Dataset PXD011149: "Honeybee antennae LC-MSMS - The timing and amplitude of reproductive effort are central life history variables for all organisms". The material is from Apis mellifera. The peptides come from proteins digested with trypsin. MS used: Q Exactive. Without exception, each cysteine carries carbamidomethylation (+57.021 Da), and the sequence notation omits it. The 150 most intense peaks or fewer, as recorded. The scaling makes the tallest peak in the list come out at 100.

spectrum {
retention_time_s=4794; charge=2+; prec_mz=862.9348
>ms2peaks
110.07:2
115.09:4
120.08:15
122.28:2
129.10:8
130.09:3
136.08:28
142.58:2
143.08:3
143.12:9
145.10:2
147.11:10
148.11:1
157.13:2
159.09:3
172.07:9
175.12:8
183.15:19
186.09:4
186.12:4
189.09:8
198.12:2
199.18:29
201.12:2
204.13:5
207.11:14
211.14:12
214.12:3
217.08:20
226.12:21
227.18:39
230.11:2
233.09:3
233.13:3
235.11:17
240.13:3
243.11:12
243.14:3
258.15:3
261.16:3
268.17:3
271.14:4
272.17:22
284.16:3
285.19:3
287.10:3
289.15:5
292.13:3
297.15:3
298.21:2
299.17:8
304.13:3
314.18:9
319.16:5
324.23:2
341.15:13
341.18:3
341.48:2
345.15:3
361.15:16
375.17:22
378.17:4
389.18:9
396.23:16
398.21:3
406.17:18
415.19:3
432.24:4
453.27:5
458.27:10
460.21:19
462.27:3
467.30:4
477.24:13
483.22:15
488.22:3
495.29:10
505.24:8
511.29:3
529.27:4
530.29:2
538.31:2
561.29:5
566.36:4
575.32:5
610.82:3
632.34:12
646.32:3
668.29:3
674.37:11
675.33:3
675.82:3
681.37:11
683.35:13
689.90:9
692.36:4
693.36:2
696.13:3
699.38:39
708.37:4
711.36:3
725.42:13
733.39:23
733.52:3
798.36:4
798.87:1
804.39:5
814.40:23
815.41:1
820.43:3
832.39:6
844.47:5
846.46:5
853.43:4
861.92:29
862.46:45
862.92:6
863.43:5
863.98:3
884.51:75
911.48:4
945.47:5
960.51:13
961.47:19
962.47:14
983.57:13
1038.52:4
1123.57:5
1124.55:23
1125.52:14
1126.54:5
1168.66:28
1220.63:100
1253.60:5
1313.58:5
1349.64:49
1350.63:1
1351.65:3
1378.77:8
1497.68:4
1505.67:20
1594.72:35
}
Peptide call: YAGNVPYNITGWLEK
Match probability: 0.99
Modified residues: none | Molecular formula: C81H117N19O23 | Mass error: -1.1 ppm | Bond coverage: 11 of 14 | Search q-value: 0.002 | Protein: Myosin heavy chain, muscle isoform X13 (LOC409843, A0A7M7IMM0) | Taxon: Apis mellifera | Measured neutral mass: 1723.855 Da | Specificity: one end was not made by the enzyme
Fragment assignments: y1-H2O (129.10) | y1-NH3 (130.09) | immonium Y (136.08) | y1 (147.11) | y1 iso1 (148.11) | immonium W (159.09) | a2 (207.11) | b2 (235.11) | int. AGN (243.11) | y2-H2O (258.15) | int. GNV (271.14) | b3 (292.13) | int. TGW (345.15) | int. PYN (375.17) | a4 (378.17) | b4 (406.17) | a5 (477.24) | b5 (505.24) | y4 (575.32) | y10++ (610.82) | y5 (632.34) | y12-H2O++ (708.37) | y6 (733.39) | y7 (846.46) | y8 (960.51) | y9 (1123.57) | y10 (1220.63)